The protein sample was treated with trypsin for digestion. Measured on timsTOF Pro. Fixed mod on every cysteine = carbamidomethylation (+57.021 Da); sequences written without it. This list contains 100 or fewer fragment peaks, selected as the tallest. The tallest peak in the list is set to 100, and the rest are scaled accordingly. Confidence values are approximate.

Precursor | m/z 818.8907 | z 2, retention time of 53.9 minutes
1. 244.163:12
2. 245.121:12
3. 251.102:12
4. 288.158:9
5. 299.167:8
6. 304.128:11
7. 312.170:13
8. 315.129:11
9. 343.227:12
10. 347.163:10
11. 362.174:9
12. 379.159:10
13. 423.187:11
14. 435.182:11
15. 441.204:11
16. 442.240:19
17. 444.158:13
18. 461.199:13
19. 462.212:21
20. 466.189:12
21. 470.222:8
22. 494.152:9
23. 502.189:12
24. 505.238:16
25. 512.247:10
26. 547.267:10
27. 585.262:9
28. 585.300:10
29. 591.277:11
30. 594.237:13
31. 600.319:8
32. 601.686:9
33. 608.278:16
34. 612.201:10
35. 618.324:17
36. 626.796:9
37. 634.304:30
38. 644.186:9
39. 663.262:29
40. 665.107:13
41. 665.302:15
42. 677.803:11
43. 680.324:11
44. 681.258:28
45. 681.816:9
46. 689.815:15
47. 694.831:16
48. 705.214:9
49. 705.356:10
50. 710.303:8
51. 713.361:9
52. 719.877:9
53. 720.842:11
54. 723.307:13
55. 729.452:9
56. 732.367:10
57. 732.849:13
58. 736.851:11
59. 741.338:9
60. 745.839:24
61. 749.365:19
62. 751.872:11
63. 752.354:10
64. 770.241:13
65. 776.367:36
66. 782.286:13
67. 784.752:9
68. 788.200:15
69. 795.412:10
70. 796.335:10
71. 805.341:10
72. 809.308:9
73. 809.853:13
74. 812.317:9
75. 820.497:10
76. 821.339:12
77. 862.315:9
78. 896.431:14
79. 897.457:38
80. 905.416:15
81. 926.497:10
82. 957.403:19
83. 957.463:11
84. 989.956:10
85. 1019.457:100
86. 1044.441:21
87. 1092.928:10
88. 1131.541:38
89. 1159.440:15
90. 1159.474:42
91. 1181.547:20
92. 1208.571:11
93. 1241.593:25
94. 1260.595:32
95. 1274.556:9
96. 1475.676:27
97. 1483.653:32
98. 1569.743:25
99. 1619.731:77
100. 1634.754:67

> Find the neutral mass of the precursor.
1635.767 Da [(m/z − 1.00728) × 2].

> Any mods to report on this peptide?
No, none.

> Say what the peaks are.
634.304: y5, 776.367: y7 +AA, 905.416: y8 +E, 1019.457: y9 +N, 1260.595: y11 +QI, 694.831: y13++ +GA, 505.238: b5, 618.324: b6 +I, 732.367: b7 +N, 736.851: y14-NH3++, 600.319: b6-H2O

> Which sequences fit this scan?
FTGAQINEAACDLAR
Assignment confidence: near certain
Competing matches: none

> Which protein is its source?
Betaine-homocysteine methyltransferase (A0A8C7LP32, Oncorhynchus mykiss), residues 89 to 103; the same sequence is also encoded elsewhere (other genes: 6).

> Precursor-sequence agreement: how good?
The calculated m/z comes out at 818.8910, for an error of -0.4 ppm.